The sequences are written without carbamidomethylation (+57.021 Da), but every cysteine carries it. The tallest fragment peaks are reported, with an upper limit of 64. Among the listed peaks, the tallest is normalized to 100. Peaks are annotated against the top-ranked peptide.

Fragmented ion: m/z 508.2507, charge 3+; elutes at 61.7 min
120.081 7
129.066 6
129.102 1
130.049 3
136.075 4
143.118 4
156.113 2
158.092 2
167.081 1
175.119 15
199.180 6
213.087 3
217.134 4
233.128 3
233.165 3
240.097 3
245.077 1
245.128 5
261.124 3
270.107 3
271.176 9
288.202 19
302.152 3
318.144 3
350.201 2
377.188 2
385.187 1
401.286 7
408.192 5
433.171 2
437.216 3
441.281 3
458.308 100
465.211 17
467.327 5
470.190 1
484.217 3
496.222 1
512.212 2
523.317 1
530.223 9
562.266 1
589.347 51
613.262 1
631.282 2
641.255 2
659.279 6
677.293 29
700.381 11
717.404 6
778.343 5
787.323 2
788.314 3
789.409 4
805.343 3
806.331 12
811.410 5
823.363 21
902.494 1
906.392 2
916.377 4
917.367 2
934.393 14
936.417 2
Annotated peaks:
mz,ion
120.081,immonium F
136.075,immonium Y
158.092,y1-NH3
175.119,y1
213.087,internal PD
217.134,a2
233.128,internal PY-CO
245.077,internal DE
245.128,b2
261.124,internal PY
270.107,internal GPD
271.176,y2-NH3
288.202,y2
302.152,internal MGI
318.144,internal PYG
401.286,y3
408.192,b3
433.171,internal YGPD
437.216,a4
441.281,y4-NH3
458.308,y4
465.211,b4
470.190,internal PDEQ
530.223,internal PYGPD
562.266,b5
589.347,y5
659.279,b6-H2O
677.293,b6
700.381,y6-NH3
717.404,y6
778.343,a7
806.331,b7
906.392,a8
916.377,b8-H2O
917.367,b8-NH3
934.393,b8
Best candidate: FPYGPDEQMGIIR (95%)
Share of listed intensity explained: 80% | Protein: Multicopper oxidase (SMACR_03042, A0A8S8ZTW7) | Location: 430-442 | Taxon: Sordaria macrospora | Order not shown by the fragments: F1-P2

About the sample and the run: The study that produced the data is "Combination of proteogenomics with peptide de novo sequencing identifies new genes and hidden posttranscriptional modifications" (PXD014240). Origin (species): Sordaria macrospora. Recorded for this sample: strain: R19027 (wild type); genotype: wild type; genome: PRJNA391581; material: mycelium; time: 7 days; medium: BMM liquid medium; method: trypsin digestion, pH 8. For digestion, trypsin was used.